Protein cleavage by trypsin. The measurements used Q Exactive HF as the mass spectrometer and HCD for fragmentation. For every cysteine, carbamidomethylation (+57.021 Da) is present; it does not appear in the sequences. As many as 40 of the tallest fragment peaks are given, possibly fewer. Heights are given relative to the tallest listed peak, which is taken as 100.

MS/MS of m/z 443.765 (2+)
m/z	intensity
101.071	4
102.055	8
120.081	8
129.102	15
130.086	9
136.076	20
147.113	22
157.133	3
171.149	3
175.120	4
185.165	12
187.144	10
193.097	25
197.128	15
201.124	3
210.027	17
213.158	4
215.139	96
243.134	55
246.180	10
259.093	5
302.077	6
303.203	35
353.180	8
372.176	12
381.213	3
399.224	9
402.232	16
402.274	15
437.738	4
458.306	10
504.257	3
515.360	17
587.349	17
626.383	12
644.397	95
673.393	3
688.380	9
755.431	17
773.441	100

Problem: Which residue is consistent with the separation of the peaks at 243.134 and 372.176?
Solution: The residue mass of glutamate (E) is 129.043, which matches the gap of 129.042.

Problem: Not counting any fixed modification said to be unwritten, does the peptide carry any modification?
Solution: No, none to report.

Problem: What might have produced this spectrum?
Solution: IEELVGVK
How sure: 0.99

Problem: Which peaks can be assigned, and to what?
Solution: imm E 102.055, y1-H2O 129.102, y1-NH3 130.086, y1 147.113, internal LV-CO 185.165, internal LV 213.158, a2 215.139, b2 243.134, y2 246.180, internal EE 259.093, y3 303.203, b3 372.176, internal ELVG 399.224, y4 402.274, y5 515.360, y6-H2O 626.383, y6 644.397, y7-H2O 755.431, y7 773.441

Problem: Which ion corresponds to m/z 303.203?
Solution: The signal at m/z 303.203 is annotated y3: the last 3 residues (GVK), charge 1+.

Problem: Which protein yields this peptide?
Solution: Adenylosuccinate synthetase (purA, A0A3Q8CWR7, Liquorilactobacillus hordei), residues 400 to 407.